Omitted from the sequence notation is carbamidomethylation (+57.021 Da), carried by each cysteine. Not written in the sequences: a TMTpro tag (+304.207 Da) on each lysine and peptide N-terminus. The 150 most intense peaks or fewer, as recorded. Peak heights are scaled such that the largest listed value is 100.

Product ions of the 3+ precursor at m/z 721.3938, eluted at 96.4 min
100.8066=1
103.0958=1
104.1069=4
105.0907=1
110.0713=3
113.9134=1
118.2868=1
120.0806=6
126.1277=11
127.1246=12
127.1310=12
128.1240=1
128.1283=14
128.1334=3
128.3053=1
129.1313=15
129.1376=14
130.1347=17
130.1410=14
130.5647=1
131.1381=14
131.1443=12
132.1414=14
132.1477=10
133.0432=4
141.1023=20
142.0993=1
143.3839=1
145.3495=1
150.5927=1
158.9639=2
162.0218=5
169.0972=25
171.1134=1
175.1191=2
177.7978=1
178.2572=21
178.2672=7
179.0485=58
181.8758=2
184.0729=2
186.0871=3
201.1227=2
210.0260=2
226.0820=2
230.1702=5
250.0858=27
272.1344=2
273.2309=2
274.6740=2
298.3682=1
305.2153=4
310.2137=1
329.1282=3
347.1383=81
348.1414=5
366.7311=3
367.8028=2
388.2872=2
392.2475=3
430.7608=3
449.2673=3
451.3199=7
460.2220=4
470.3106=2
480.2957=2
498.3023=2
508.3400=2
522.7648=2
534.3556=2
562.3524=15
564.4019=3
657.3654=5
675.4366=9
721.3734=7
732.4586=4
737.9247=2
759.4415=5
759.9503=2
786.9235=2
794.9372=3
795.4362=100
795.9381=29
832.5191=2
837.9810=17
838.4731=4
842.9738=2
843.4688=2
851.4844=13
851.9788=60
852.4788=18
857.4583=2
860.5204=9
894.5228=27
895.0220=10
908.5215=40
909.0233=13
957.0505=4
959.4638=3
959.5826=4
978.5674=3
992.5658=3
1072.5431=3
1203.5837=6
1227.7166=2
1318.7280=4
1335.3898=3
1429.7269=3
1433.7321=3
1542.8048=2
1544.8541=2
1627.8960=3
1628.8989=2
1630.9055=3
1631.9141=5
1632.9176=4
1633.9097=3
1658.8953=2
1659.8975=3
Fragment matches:
  179.0485 y1 +C
  250.0858 y2 +A
  347.1383 y3 +P
  460.2220 y4 +I
  959.4638 y8
  1072.5431 y9 +L
  1203.5837 y10 +M
  857.4583 y15²⁺
  392.2475 b1 +S
  449.2673 b2 +G
  562.3524 b3 +L
  675.4366 b4 +L
  732.4586 b5 +G
  860.5204 b6 +Q
  959.5826 b7 +V
  1318.7280 b10 +MLD
  737.9247 b11²⁺ +R
  795.4362 b12²⁺ +D
  851.9788 b13²⁺ +I
  908.5215 b14²⁺ +I
  957.0505 b15²⁺ +P
  992.5658 b16²⁺ +A
  329.1282 y3-H2O
  786.9235 b12-NH3²⁺
  842.9738 b13-H2O²⁺
  534.3556 a3
  832.5191 a6
  141.1023 internal PA-CO
  169.0972 internal PA
  171.1134 internal GL
  186.0871 internal GQ
  272.1344 internal DR
  498.3023 internal RDII
  133.0432 Imm-C(cam)
  305.2153 tag ion
  126.1277 reporter ion
  127.1246 reporter ion
  127.1310 reporter ion
  128.1240 reporter ion
  128.1283 reporter ion
  128.1334 reporter ion
  129.1313 reporter ion
  129.1376 reporter ion
  130.1347 reporter ion
  130.1410 reporter ion
  131.1381 reporter ion
  131.1443 reporter ion
  132.1414 reporter ion
  132.1477 reporter ion
  348.1414 y3 iso1
  795.9381 b12²⁺ iso1
  843.4688 b13-H2O²⁺ iso1
  852.4788 b13²⁺ iso1
  909.0233 b14²⁺ iso1
Best candidate: SGLLGQVMLDRDIIPAC
Estimated confidence: confident, 99%
Modified residues: only the fixed ones; Formula: C87[13C]7H161N23[15N]2O28S2; Monoisotopic mass: 2161.1560 Da; Precursor mass error: +1.7 ppm; Intensity explained: 75%; Bonds covered: 16 of 16; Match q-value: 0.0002; Precursor neutral mass: 2161.160 Da; Order taken from the database: none

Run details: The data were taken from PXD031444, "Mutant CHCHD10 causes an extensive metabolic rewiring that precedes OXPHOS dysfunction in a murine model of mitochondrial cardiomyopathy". The sample material stems from Mus musculus. Sample details: material: heart. Cleaved with trypsin. Fragmentation by HCD; spectra measured on Orbitrap Fusion Lumos.